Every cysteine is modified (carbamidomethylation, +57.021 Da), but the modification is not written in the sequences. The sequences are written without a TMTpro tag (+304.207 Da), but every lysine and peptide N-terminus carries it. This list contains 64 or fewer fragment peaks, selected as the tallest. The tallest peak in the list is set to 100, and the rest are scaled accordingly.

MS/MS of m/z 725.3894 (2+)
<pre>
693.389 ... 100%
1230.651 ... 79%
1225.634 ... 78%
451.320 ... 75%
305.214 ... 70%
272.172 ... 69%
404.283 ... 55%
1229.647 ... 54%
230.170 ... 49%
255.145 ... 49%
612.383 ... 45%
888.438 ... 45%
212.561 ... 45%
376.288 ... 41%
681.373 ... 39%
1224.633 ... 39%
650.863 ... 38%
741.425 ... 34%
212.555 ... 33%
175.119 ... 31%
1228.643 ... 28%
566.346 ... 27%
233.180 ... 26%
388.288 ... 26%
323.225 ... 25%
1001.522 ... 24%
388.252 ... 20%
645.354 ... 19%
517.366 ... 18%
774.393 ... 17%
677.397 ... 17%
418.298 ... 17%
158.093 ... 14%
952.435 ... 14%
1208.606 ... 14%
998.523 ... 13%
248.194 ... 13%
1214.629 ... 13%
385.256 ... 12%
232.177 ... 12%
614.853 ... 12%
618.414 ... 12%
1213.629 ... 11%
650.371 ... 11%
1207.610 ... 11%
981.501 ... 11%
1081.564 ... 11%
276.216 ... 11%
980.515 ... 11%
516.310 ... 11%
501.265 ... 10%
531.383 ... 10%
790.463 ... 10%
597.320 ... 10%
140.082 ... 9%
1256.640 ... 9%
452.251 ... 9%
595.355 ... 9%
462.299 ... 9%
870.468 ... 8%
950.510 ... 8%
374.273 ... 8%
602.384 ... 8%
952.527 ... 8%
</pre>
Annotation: 175.12 (y1+ +R), 272.17 (y2+ +P), 385.26 (y3+ +I), 612.38 (y5+ +NL), 741.43 (y6+ +E), 870.47 (y7+ +E), 998.52 (y8+ +Q), 452.25 (b1+ +M(ox)), 952.44 (b5+), 158.09 (y1-NH3+), 255.15 (y2-NH3+), 595.36 (y5-NH3+), 980.52 (y8-H2O+), 981.50 (y8-NH3+), 516.31 (b2-CH4SO+), 645.35 (b3-CH4SO+), 774.39 (b4-CH4SO+), 888.44 (b5-CH4SO+), 1001.52 (b6-CH4SO+), 693.39 (p-CH4SO++), 305.21 (tag ion)
Peptide call: M(ox)QEENLIPR
Confidence: 99%
Modified residues: oxidation on M1
Elemental formula: C55[13C]7H105N15[15N]2O20S
Precursor error: +1.7 ppm
Share of listed intensity explained: 37%
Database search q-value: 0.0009
Precursor neutral mass: 1448.764 Da
Residues the ladder does not order: none

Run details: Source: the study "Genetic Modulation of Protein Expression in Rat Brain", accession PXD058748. The material is from Rattus norvegicus. Sample conditions: material: whole brain. The enzyme used for digestion was trypsin. These are HCD spectra acquired on Orbitrap Fusion.